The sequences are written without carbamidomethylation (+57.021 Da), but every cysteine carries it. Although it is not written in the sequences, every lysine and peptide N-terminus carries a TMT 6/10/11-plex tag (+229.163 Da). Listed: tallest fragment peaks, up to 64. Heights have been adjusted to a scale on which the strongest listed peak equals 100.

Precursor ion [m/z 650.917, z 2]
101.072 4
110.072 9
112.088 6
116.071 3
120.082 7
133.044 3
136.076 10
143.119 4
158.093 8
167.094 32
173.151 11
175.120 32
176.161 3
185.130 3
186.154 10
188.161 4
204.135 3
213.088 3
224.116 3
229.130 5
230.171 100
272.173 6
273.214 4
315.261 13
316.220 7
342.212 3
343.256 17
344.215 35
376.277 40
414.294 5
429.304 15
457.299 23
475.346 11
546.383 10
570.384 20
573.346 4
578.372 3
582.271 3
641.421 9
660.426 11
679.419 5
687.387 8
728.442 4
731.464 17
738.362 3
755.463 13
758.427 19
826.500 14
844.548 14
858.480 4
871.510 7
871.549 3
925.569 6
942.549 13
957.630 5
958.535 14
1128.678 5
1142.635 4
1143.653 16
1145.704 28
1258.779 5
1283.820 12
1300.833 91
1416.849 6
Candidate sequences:
  NILANAVK [0.60]
  NLLANAVK [0.25]
I/L variants: identical fragment masses.
Precursor neutral mass: 1299.819 Da
Marked peaks, assuming the first:
cleaved tag: 230.171
a1: 316.220
b1: 344.215
y1: 376.277
a2: 429.304
b2: 457.299
y2: 475.346
y3: 546.383
b3: 570.384
b4: 641.421
y4: 660.426
y5: 731.464
b5: 755.463
b6: 826.500
y6: 844.548
b7: 925.569
y7: 957.630
parent: 1300.833

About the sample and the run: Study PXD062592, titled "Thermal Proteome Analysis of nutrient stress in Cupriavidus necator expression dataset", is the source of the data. The biological material was derived from Cupriavidus necator H16. Sample details: strain: H16; material: cells. Peptides were generated by digestion with trypsin. Measurements were performed with Q Exactive as the instrument. Multiply charged fragments may be listed at their singly charged m/z, since the data were charge-deconvoluted.